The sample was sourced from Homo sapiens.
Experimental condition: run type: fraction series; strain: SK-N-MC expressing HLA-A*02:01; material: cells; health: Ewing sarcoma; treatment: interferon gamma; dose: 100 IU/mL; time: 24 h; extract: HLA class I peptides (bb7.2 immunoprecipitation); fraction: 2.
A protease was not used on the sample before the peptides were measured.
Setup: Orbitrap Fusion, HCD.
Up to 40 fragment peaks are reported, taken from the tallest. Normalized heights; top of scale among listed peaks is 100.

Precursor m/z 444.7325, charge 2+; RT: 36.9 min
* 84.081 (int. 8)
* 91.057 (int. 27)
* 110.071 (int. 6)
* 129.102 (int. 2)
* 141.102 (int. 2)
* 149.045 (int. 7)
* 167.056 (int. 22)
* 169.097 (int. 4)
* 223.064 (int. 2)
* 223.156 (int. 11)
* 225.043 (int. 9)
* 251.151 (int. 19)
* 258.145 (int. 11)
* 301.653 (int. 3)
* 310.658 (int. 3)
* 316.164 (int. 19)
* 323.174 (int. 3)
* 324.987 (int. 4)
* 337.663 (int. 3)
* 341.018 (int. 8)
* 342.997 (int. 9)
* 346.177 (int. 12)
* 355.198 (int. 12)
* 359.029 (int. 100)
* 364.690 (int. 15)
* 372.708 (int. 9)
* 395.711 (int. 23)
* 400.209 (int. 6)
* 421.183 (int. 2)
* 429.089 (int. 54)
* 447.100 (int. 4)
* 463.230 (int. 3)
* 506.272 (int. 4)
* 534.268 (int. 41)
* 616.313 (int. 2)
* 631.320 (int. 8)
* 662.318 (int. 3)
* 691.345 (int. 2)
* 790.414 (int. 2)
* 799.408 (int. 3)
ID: HLPDAPPAA
Estimated probability: 99%
Chemical formula: C40H61N11O12 | Mass error: +0.4 ppm | Share of listed intensity explained: 32% | Protein's organism: Homo sapiens | Precursor neutral mass: 887.450 Da
Explained peaks: 258.145 y3, 355.198 y4, 251.151 b2, 463.230 b4, 534.268 b5, 631.320 b6, 316.164 b6++, 364.690 b7++, 799.408 b8, 400.209 b8++, 223.156 a2, 506.272 a5, 110.071 H immonium